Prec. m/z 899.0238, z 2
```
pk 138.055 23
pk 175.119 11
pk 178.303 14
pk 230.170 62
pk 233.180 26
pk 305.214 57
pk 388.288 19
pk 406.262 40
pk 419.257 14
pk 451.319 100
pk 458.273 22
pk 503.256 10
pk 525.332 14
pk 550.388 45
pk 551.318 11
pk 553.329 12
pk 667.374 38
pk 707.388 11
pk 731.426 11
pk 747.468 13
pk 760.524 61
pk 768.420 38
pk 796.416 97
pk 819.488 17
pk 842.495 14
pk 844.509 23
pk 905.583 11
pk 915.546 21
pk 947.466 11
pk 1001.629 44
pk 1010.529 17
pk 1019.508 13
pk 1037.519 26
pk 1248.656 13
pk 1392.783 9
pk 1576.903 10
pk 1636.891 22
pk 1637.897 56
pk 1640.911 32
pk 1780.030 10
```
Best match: (tmtpro)-TFNEPGSPIVK(tmtpro) (prob. 0.99)
Formula: C70[13C]14H135N15[15N]4O23; Precursor mass error: +0.1 ppm; Protein match: PH-interacting protein (Phip, Q8VDD9); Position in protein: 1237-1247; Taxon: Mus musculus; Precursor neutral mass: 1796.033 Da
Assigned peaks:
305.214  intact tag
406.262  b1
451.319  y1
525.332  a2
550.388  y2
551.318  int(PGSPIV)
553.329  b2
667.374  b3
760.524  y4
768.420  a4
796.416  b4
1001.629  y7
1019.508  b7-H2O
1037.519  b7

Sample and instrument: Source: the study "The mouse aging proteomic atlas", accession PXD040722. Taxonomy: Mus musculus. Sample conditions: strain: C57BL/6J; genotype: wild type; mixed in run: ages 6, 15, 24 and 30 months. Protease: trypsin. What were the spectra measured on? Orbitrap Fusion Lumos.